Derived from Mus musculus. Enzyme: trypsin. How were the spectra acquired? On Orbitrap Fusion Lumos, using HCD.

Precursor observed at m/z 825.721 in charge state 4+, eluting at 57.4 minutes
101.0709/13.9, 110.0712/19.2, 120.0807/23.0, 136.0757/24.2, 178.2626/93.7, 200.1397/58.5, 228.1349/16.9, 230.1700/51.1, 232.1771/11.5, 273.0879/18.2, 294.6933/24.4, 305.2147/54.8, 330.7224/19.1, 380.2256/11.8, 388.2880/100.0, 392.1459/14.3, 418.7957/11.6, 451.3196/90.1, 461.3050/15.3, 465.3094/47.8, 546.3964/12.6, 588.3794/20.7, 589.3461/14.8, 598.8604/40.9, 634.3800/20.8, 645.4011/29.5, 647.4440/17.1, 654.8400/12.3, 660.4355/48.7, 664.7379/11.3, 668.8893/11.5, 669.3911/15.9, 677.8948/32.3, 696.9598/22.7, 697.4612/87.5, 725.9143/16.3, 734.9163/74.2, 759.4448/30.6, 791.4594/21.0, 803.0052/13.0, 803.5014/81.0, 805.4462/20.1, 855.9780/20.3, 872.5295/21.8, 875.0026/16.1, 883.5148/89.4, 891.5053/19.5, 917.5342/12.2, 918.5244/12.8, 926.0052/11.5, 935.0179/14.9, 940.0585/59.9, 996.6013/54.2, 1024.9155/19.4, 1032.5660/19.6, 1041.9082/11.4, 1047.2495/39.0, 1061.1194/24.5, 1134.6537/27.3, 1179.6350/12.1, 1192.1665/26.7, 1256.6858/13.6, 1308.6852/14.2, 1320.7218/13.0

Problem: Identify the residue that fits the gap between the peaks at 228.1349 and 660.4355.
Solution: Spacing 432.3006 -> lysine (K) with a TMTpro tag, residue mass 432.3021.

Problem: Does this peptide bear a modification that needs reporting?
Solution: Yes, this peptide carries a TMTpro tag on K3, carbamidomethylation on C11, a TMTpro tag on K17 and a TMTpro tag on K20.

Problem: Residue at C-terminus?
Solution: K (lysine).

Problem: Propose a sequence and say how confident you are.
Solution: NLK(+304.21)QEDFELLC(+57.02)PDGTRK(+304.21)PVK(+304.21) (very high, 99%)

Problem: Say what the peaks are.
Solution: y1 (451.32); y3 (647.44); y7²⁺ (697.46); y7³⁺ (465.31); y9²⁺ (803.50); y10²⁺ (883.51); y10³⁺ (589.35); y11²⁺ (940.06); y12²⁺ (996.60); y12³⁺ (664.74); y13²⁺ (1061.12); y14²⁺ (1134.65); y15²⁺ (1192.17); y16²⁺ (1256.69); y17²⁺ (1320.72); y18³⁺ (1024.92); b2 (228.13); b3 (660.44); b3²⁺ (330.72); b5 (917.53); b6 (1032.57); b7 (1179.64); b8 (1308.69); b8²⁺ (654.84); y10-NH3²⁺ (875.00); a2 (200.14); int(EDF) (392.15); int(LK(+304.21)) (546.40); imm. Q (101.07); imm. F (120.08); cleaved tag (305.21)

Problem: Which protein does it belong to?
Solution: Serotransferrin (Tf, Q921I1), residues 573 to 592 (other genes whose proteins hold it: 1).

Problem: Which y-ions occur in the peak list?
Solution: y1, y3, y7, y9, y10, y11, y12, y13, y14, y15, y16, y17 and y18.

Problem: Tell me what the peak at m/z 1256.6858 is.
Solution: The peak at m/z 1256.6858 is assigned to y16²⁺, which represents the last 16 residues (EDFELLCPDGTRKPVK), charge 2+.

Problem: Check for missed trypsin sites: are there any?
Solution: Uncut after K3 and R16; total 2.